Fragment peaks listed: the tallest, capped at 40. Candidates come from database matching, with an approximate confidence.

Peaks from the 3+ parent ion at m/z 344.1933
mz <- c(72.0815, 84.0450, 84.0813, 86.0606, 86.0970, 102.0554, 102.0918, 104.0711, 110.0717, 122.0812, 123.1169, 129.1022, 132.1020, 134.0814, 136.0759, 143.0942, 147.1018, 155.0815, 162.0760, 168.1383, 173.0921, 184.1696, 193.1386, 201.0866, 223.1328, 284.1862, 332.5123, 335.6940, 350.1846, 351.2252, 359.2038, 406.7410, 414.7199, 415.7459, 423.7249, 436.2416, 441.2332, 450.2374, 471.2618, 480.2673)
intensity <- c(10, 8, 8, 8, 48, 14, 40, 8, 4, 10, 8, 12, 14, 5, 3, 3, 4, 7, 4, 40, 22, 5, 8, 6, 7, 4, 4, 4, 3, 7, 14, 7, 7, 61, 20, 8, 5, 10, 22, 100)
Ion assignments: 84.0450 (immonium E-H2O), 86.0970 (immonium L/I), 102.0554 (immonium E), 132.1020 (y1), 173.0921 (a2), 201.0866 (b2), 350.1846 (b6++), 351.2252 (y6++), 406.7410 (y7-H2O++), 415.7459 (y7++), 441.2332 (b8-H2O++), 450.2374 (b8++), 471.2618 (y8-H2O++), 480.2673 (y8++)
ID: AEERGRLSL
How sure: confident, 99%
Molecular formula: C42H75N15O15 | Theoretical neutral mass: 1029.5567 Da | Precursor error: +1.3 ppm | Share of listed intensity explained: 56% | Bonds covered: 5 of 8 | Residues the ladder does not order: R4-R6, L7-S8

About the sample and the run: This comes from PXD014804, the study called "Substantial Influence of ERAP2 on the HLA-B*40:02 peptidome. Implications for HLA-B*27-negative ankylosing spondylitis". Sample species: Homo sapiens. Sample details: strain: HMy2.C1R transfected with HLA-B*40:02; material: B lymphoblastoid cells; extract: HLA class I-bound peptides (W6/32 immunoaffinity, acid elution). The peptides went into the measurement without being digested by a protease. Tandem mass spectra were obtained on Q Exactive by means of HCD fragmentation.